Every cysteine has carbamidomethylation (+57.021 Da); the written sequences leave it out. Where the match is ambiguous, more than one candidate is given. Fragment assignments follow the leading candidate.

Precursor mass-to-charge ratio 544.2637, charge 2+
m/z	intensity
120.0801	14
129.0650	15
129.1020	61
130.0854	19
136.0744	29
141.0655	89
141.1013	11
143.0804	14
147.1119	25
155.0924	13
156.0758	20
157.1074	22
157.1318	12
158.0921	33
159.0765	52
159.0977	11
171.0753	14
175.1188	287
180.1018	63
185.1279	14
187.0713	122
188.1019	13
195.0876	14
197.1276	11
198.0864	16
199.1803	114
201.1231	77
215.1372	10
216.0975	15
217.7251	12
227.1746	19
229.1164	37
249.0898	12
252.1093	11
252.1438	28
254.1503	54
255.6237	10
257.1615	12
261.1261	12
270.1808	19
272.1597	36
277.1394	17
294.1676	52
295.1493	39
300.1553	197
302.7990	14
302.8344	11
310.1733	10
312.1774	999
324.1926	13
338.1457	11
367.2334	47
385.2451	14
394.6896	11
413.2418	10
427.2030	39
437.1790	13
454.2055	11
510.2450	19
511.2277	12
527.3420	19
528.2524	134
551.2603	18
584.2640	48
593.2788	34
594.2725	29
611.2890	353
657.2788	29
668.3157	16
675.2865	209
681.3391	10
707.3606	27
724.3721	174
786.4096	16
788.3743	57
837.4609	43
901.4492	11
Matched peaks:
| m/z | ion |
|---|---|
| 175.1188 | y1 |
| 312.1774 | y2 |
| 427.2030 | y3 |
| 528.2524 | y4 |
| 675.2865 | y5 |
| 338.1457 | y5^2+ |
| 788.3743 | y6 |
| 394.6896 | y6^2+ |
| 901.4492 | y7 |
| 187.0713 | b2 |
| 300.1553 | b3 |
| 413.2418 | b4 |
| 157.1074 | y1-H2O |
| 158.0921 | y1-NH3 |
| 294.1676 | y2-H2O |
| 295.1493 | y2-NH3 |
| 510.2450 | y4-H2O |
| 511.2277 | y4-NH3 |
| 255.6237 | y4-H2O^2+ |
| 611.2890 | y5-CH4SO |
| 657.2788 | y5-H2O |
| 724.3721 | y6-CH4SO |
| 837.4609 | y7-CH4SO |
| 159.0765 | a2 |
| 272.1597 | a3 |
| 385.2451 | a4 |
| 199.1803 | internal-LI-CO |
| 201.1231 | internal-DL-CO |
| 227.1746 | internal-LI |
| 229.1164 | internal-DL |
| 249.0898 | internal-M(+15.99)T |
| 261.1261 | internal-IM(+15.99) |
Hits:
- ADLIM(+15.99)TDHR: 99%
Elemental formula: C44H74N14O16S; Precursor error: +0.0 ppm; Intensity explained: 77%; Bonds covered: 7 of 8; Protein match: Phenylalanine--tRNA ligase beta subunit (pheT, B4ETL1); Species: Proteus mirabilis; Order taken from the database: A1-D2

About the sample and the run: Species listed for the study: Candida albicans and Proteus mirabilis HI4320. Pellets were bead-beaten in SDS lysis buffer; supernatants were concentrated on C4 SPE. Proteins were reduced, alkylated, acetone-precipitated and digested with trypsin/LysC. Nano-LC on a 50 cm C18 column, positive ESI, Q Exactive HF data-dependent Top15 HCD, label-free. Conditions of this sample: strain: HI4320; medium: KBM cell culture medium; treatment: none (unconditioned medium); time: 5 h. The digestion used trypsin. Which instrument? Q Exactive HF.